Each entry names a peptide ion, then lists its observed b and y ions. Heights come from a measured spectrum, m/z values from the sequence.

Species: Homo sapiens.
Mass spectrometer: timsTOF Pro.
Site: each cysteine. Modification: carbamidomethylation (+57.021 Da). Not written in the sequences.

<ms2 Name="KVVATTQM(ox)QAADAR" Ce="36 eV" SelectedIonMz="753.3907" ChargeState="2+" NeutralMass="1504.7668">
<moz>398.276 432.220 503.257 631.316 728.430 778.351 906.410 1003.524 1007.457 1074.561 1108.505 1179.542 1260.625 1278.611</moz>
<height>81.5 75.9 41.8 66.7 60.3 100.0 66.7 34.0 68.8 6.4 42.6 60.3 46.1 7.8</height>
<ion>"b4" "y4" "y5" "y6" "b7" "y7" "y8" "b9" "y9" "b10" "y10" "y11" "b12" "y12"</ion>
</ms2>

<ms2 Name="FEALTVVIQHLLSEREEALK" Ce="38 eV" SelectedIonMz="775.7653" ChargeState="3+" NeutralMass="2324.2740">
<moz>277.118 348.155 461.239 537.793 662.865 745.420 760.424 783.436 832.970 874.463 882.504 933.028 933.510 989.570 1025.089 1074.579 1089.610 1187.663 1324.722 1452.781</moz>
<height>35.3 49.2 77.5 81.8 37.4 26.7 75.9 76.5 49.7 57.2 45.5 48.7 100.0 57.8 76.5 17.1 63.6 31.0 42.2 52.4</height>
<ion>"b2" "b3" "b4" "y9 2+" "y11 2+" "y6" "b7" "y13 2+" "y14 2+" "y7" "y15 2+" "y16 2+" "b16 2+" "y17 2+" "y18 2+" "y9" "y19 2+" "y10" "y11" "y12"</ion>
</ms2>

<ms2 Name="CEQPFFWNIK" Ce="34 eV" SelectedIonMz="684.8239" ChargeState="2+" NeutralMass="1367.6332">
<moz>290.081 374.240 418.139 560.319 707.388 809.329 854.456 951.509</moz>
<height>65.4 66.9 45.1 66.9 35.3 49.6 8.3 100.0</height>
<ion>"b2" "y3" "b3" "y4" "y5" "b6" "y6" "y7"</ion>
</ms2>

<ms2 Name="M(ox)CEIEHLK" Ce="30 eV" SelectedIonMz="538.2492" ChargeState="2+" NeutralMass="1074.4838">
<moz>260.197 397.256 526.298 550.200 679.243 816.302</moz>
<height>62.4 37.6 51.6 79.0 100.0 49.0</height>
<ion>"y2" "y3" "y4" "b4" "b5" "b6"</ion>
</ms2>

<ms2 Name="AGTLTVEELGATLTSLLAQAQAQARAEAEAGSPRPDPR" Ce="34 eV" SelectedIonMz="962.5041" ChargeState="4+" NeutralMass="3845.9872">
<moz>272.172 543.314 672.356 914.483 952.496 971.504 1081.538 1143.589 1256.673 1357.721</moz>
<height>50.7 52.7 54.1 56.1 58.1 18.9 100.0 78.4 7.4 6.8</height>
<ion>"y2" "b6" "b7" "b9" "y9" "b10" "y10" "b12" "b13" "b14"</ion>
</ms2>

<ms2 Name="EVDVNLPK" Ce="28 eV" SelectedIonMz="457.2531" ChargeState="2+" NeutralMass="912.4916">
<moz>244.166 471.293 570.361 670.341 685.388 784.456</moz>
<height>100.0 41.2 35.9 38.8 28.8 45.9</height>
<ion>"y2" "y4" "y5" "b6" "y6" "y7"</ion>
</ms2>

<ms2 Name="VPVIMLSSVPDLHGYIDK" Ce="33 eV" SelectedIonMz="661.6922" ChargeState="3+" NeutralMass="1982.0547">
<moz>262.140 296.197 366.687 375.224 409.281 423.229 529.269 538.287 540.321 578.803 595.309 622.320 653.405 665.836 722.378 723.395 732.367 740.438 787.898 827.470 844.440 845.452 893.974 926.538 942.500 960.479 1057.531 1156.600 1243.632 1330.664 1443.748</moz>
<height>35.9 14.8 40.6 23.8 38.3 32.8 100.0 38.3 70.7 34.0 69.9 41.0 28.9 68.0 16.8 3.5 39.5 17.6 59.4 35.2 43.4 35.2 22.3 30.1 46.5 21.1 91.8 20.7 19.5 31.2 25.0</height>
<ion>"y2" "b3" "y6 2+" "y3" "b4" "y7 2+" "y9 2+" "y4" "b5" "y10 2+" "y5" "y11 2+" "b6" "y12 2+" "y13 2+" "b14 2+" "y6" "b7" "y14 2+" "b8" "y15 2+" "y7" "y16 2+" "b9" "y17 2+" "y8" "y9" "y10" "y11" "y12" "y13"</ion>
</ms2>

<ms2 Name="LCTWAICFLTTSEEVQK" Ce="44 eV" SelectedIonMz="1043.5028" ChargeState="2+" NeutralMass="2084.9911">
<moz>375.170 632.286 745.370 820.405 905.401 921.452 1034.536 1052.469 1341.635</moz>
<height>73.4 100.0 30.1 51.8 52.4 42.7 15.4 39.9 44.1</height>
<ion>"b3" "b5" "b6" "y7" "b7" "y8" "y9" "b8" "y11"</ion>
</ms2>

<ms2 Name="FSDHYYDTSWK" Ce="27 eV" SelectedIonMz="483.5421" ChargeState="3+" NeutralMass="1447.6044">
<moz>333.192 521.272 550.246 607.759 636.299 650.257 651.275 651.757 799.362 928.347 962.425 1099.484</moz>
<height>68.5 53.6 70.8 65.5 79.2 47.6 44.0 100.0 35.7 47.6 54.8 8.3</height>
<ion>"y2" "y4" "y8 2+" "y9 2+" "y5" "b5" "y10 2+" "b10 2+" "y6" "b7" "y7" "y8"</ion>
</ms2>

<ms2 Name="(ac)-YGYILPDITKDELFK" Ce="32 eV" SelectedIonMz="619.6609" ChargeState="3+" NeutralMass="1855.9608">
<moz>390.219 536.308 554.798 749.387 782.401 864.414 880.477 977.498 993.562</moz>
<height>97.2 16.2 98.6 100.0 51.4 73.9 40.8 40.1 28.2</height>
<ion>"y6 2+" "y4" "y9 2+" "b6" "b13 2+" "b7" "y7" "b8" "y8"</ion>
</ms2>

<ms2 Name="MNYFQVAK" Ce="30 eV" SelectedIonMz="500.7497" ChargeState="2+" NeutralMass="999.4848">
<moz>317.218 445.277 556.222 592.345 755.409 869.452</moz>
<height>33.0 58.2 14.1 100.0 46.3 46.3</height>
<ion>"y3" "y4" "b4" "y5" "y6" "y7"</ion>
</ms2>

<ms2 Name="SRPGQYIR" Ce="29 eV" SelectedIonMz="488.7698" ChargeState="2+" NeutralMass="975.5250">
<moz>398.215 451.266 526.273 636.346 689.337 733.399 802.421</moz>
<height>57.7 52.1 42.9 30.7 42.3 66.9 100.0</height>
<ion>"b4" "y3" "b5" "y5" "b6" "y6" "b7"</ion>
</ms2>

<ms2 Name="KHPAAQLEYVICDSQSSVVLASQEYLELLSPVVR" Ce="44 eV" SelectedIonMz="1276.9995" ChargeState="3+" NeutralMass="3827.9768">
<moz>470.309 505.288 557.341 670.425 783.509 1007.489 1137.605 1149.083 1192.599 1317.741 1580.287 1603.869 1636.829</moz>
<height>100.0 71.8 48.5 31.3 52.8 50.3 44.8 71.1 35.0 12.9 38.6 54.6 32.5</height>
<ion>"y4" "b5" "y5" "y6" "y7" "b18 2+" "b10" "b21 2+" "b22 2+" "y11" "b28 2+" "y14" "b29 2+"</ion>
</ms2>